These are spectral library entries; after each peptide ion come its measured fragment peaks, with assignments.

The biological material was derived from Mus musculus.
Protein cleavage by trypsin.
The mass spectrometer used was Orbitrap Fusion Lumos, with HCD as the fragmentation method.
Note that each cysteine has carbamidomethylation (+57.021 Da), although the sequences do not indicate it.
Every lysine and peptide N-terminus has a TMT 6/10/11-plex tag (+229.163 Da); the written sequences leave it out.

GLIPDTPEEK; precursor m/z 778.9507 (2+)
120.081 7
133.043 3
155.081 4
166.086 4
173.149 3
175.119 3
176.159 2
178.201 54
186.153 2
188.159 3
191.916 2
196.332 2
213.087 4 int(PD)
215.645 2
230.170 51 cleaved tag
245.077 2
259.197 4 a1+
274.150 2
275.501 2
282.108 2
287.192 28 b1+
288.203 3
289.096 2
296.088 2
314.098 3
314.134 5 int(PDT)
320.376 2
338.170 4
343.163 3
349.825 2
352.168 3
356.145 3 int(PEE)
359.213 11
372.281 52 a2+
376.276 32 y1+
377.674 2
399.292 4
400.276 100 b2+
400.676 8
409.681 2
463.011 2
465.198 5
473.328 2
485.365 26 a3+
490.702 3
491.249 4
498.185 2
505.318 21 y2+
510.939 2
513.360 65 b3+
519.243 32
520.771 2
528.220 2
537.224 4
573.289 4
577.297 2
634.359 4 y3+
675.331 5
703.329 14
714.399 3
725.440 35 b5+
731.413 51 y4+
746.905 3
751.384 3
769.945 3 p-H2O++
788.436 9
798.493 3 a6+
800.345 5
814.451 3 y5-H2O+
818.355 45
826.485 7 b6+
832.461 44 y5+
843.477 4
886.415 3
887.410 4
890.427 2
891.379 3
919.400 4
942.540 2
947.398 21
947.488 8 y6+
1000.512 4
1026.530 8 y7-H2O+
1044.541 98 y7+
1052.587 2 b8+
1079.433 3
1107.426 3
1157.627 10 y8+
1164.447 9
1181.630 5 b9+
1199.634 3
1207.490 4
1217.480 2
1235.488 7
1292.509 10
1327.732 3
1398.763 6
1399.767 10
1401.779 5
1402.776 10
Probability: 0.99

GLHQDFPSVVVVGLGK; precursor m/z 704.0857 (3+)
120.081 7 Imm-F
136.076 2
157.097 3 int(VG)
167.081 8 int(PS-H2O)
171.149 6 int(VV-CO)
173.150 2
176.160 2
178.200 20
178.206 8
185.092 6 int(PS)
199.144 4 int(VV)
217.082 2
217.133 5 int(FP-CO)
230.170 27 cleaved tag
244.092 2 int(QD)
245.077 2
245.128 4 int(FP)
248.180 2
255.173 4
256.166 8 int(VVG)
266.150 10 int(PSV-H2O)
269.171 3 b3++
277.684 3
284.161 9 int(PSV)
287.191 4 b1+
314.150 4
319.203 2
333.200 10 b4++
343.255 2
355.234 5 int(VVVG)
372.281 5 a2+
374.171 4
376.276 31 y1+
381.709 2 b5-H2O++
382.201 4 b5-NH3++
383.229 5 int(PSVV)
390.212 3
390.714 94 b5++
400.276 12 b2+
413.219 2
432.292 2
433.297 62 y2+
441.245 5
441.739 2
450.251 39
455.243 2 b6-H2O++
455.735 3 b6-NH3++
464.248 71 b6++
473.329 2
482.298 2 int(PSVVV)
489.360 12
509.340 6 a3+
512.774 26 b7++
537.335 30 b3+
538.281 5
538.772 4
541.286 2
542.294 4
546.381 26 y3+
546.785 2
547.285 80 b8-H2O++
556.290 38 b8++
568.366 2
582.822 13
585.392 2 y4-H2O+
588.429 8
591.827 17
596.820 50 b9-H2O++
602.401 2
603.335 3
603.403 100 y4+
605.330 2
605.825 12 b9++
637.397 3 a4+
641.362 2
655.359 11 b10++
665.394 11 b4+
702.471 63 y5+
717.470 8
718.429 5
762.410 2 b5-H2O+
780.420 65 b5+
801.539 30 y6+
864.539 3
899.493 16 a6+
900.607 14 y7+
909.477 2 b6-H2O+
927.488 65 b6+
961.592 8
999.678 3 y8+
1083.578 2 a8+
1086.707 3 y9+
1093.561 7 b8-H2O+
1111.572 6 b8+
1182.645 6 a9+
1183.761 3 y10+
1192.632 3 b9-H2O+
1210.641 8 b9+
1309.708 6 b10+
1408.777 2 b11+
Probability: 0.99

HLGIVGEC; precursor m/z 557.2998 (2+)
133.043 10 Imm-C(cam)
141.066 1
143.118 2
157.097 2 int(VG)
159.076 2 int(GE-CO)
162.022 11
173.150 1
176.160 1
178.199 2
178.206 1
179.048 58 y1+
181.061 3
187.071 4 int(GE)
230.170 13 cleaved tag
240.660 2
244.075 2
269.171 16
286.140 2 int(VGE)
290.081 19 y2-H2O+
308.091 2 y2+
311.716 22
325.713 5 b4++
329.092 2
330.076 1
339.234 6 a1+
347.102 4 y3-H2O+
361.250 2
365.113 3 y3+
367.229 31 b1+
376.276 2
403.758 2 b6++
452.318 3 a2+
464.181 1 y4+
480.313 21 b2+
493.345 1
537.335 100 b3+
554.361 1
622.424 32 a4+
649.433 1
650.418 59 b4+
721.492 5 a5+
749.487 13 b5+
778.513 1 a6+
806.508 12 b6+
907.555 5 a7+
935.550 4 b7+
Probability: 0.99